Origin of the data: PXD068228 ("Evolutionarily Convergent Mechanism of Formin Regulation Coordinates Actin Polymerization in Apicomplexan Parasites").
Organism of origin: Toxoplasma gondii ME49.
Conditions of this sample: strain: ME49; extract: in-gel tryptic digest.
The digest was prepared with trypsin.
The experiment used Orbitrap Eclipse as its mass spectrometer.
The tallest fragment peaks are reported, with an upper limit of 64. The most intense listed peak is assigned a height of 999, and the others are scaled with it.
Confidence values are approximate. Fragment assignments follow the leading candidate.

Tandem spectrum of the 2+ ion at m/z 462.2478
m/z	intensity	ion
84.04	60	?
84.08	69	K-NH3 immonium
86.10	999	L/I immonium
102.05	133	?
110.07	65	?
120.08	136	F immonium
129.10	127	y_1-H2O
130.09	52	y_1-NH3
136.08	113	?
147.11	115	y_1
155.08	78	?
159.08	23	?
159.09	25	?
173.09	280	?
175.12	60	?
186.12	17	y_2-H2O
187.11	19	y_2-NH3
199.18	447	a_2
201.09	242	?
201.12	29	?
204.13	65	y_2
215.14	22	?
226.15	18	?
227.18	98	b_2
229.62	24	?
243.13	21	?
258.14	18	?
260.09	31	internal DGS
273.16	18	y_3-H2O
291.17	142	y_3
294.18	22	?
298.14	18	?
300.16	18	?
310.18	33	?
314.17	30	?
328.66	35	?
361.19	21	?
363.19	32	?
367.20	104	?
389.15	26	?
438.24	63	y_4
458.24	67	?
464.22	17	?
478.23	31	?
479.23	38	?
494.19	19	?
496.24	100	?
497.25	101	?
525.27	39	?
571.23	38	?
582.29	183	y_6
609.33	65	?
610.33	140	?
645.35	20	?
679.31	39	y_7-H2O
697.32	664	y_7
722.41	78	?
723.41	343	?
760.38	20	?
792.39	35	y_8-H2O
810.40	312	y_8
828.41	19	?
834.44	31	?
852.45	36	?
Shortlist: {"ILDGSFSGK": "near certain"}
Calculated mass: 922.4760 Da
Precursor mass error: +5.5 ppm
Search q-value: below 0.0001
Protein: Brix domain-containing protein (TGME49_222000, S8GJK5)
Protein positions: 432-440
Neutral mass: 922.481 Da
Order not fixed by the main ion series: G4-S5
Looks chimeric with: AELIEGYK, charge 2, m/z 461.75; its peaks: b_2 201.09, y_2 310.18, b_3 314.17, y_3 367.20, y_4 496.24, y_5 609.33, y_6 722.41